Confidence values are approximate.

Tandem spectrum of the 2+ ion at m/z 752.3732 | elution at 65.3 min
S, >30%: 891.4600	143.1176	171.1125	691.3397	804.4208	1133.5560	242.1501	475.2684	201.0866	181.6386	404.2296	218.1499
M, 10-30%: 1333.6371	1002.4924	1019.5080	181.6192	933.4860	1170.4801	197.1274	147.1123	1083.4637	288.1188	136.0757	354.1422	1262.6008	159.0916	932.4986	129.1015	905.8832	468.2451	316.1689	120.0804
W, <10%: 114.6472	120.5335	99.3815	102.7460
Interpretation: GLAENQSLSEAWAK - firm, 99%
Chemical formula: C65H102N18O23; Error: -3.1 ppm; Share of listed intensity explained: 71%; Protein: Photosystem II CP47 reaction center protein (psbB, P56777); Protein positions: 291-304; Measured neutral mass: 1502.732 Da; Termini: one end was not made by the enzyme; Order not shown by the fragments: G1-L2, S9-E10
Ion assignments: 129.1015 y1-H2O+ | 143.1176 a2+ | 147.1123 y1+ | 159.0916 Imm-W | 171.1125 b2+ | 201.0866 int. AE | 218.1499 y2+ | 242.1501 b3+ | 288.1188 int. SEA | 404.2296 y3+ | 475.2684 y4+ | 691.3397 y6+ | 804.4208 y7+ | 891.4600 y8+ | 1002.4924 y9-NH3+ | 1019.5080 y9+ | 1133.5560 y10+ | 1262.6008 y11+ | 1333.6371 y12+

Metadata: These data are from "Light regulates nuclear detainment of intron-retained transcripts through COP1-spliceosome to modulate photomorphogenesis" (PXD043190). Species: Arabidopsis thaliana. Sample details: genotype: DCS2 overexpression (YFP tag); treatment: immunoprecipitation bait DCS2 (YFP tag). Proteins were subjected to digestion with trypsin. Acquired on Orbitrap Fusion with HCD.